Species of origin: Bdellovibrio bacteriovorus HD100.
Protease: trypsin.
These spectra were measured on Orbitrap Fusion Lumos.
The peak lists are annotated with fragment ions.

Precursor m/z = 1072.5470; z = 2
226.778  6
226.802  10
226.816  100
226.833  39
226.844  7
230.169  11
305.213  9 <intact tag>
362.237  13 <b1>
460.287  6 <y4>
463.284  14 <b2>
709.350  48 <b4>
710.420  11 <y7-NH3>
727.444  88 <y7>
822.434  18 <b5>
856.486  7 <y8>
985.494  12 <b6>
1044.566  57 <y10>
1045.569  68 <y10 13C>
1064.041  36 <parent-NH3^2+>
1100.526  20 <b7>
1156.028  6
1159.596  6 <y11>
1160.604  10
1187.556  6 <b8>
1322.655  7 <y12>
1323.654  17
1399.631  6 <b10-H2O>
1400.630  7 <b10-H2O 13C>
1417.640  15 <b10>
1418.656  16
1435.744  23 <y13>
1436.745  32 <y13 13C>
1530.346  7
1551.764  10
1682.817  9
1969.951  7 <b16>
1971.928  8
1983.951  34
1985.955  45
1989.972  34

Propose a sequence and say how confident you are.
[TMTpro]-GTMDIYDSTEPGLALTR (very high)